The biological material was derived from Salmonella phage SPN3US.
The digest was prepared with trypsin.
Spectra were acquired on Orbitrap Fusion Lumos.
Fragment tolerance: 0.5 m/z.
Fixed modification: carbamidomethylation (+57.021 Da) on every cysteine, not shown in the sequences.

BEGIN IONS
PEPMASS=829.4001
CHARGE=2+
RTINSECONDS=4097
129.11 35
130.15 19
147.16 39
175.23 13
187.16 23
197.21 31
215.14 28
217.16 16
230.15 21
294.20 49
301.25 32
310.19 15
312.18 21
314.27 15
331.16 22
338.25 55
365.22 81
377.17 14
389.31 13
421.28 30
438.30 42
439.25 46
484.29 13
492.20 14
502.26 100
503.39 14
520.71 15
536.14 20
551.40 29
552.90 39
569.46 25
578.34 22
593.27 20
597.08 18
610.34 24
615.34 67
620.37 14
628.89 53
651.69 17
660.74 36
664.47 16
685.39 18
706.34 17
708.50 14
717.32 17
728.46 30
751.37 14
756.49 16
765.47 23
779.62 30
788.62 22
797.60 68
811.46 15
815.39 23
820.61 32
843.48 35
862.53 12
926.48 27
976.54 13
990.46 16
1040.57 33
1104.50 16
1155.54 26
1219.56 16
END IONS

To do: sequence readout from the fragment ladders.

A precursor at m/z 829.4001 with charge 2+ means a neutral mass of 1656.786 Da.

y series read C-terminus first; origin at water plus a proton (19.018):
y1 147.16: +128.14 = K/Q
y2 294.20: +147.04 = a gap consistent with F, or M(+15.99)
y3 365.22: +71.02 = A
y4 502.26: +137.04 = H
y5 615.34: +113.08 = L/I
y6 728.46: +113.12 = L/I
y7 843.48: +115.02 = D
y8 990.46: +146.98 = a gap consistent with F, or M(+15.99)
y9 1104.50: +114.04 = N
y10 1219.56: +115.06 = D
From the last y ion to the intact peptide (MH+): 438.23 = a gap (residues unknown)

b-ion ladder, read starting at the N-terminus, from a single proton (1.007):
b? 338.25: +337.24 = a gap (residues unknown)
b? 439.25: +101.00 = T
b? 815.39: +376.14 = a gap (residues unknown)

From these steps alone: <337.24>TDN<146.98>DLLHA<147.04>(K/Q). Leu and Ile weigh the same, so both are written L.

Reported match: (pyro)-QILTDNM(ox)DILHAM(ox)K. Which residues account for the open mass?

- (pyro)-QIL: calculated 337.200, observed 337.24
- M(ox): calculated 147.035, observed 146.98
- M(ox): calculated 147.035, observed 147.04
Calculated mass 1656.785 Da; observed 1656.786 Da.

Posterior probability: 0.99
Peaks accounted for: 502.26 = y(4), 365.22 = y(3), 615.34 = y(5), 338.25 = b(3), 294.20 = y(2), 439.25 = b(4), 552.90 = y(9)++, 147.16 = y(1), 660.74 = y(11)++, 843.48 = y(7), 129.11 = y(1)-H2O, 820.61 = parent-H2O++, 197.21 = a(2), 421.28 = b(4)-H2O, 728.46 = y(6), 610.34 = y(10)++, 815.39 = b(7), 717.32 = y(12)++, 990.46 = y(8), 1104.50 = y(9), 756.49 = b(13)++, 1219.56 = y(10), 310.19 = a(3), 503.39 = y(4) isotope, 484.29 = y(4)-H2O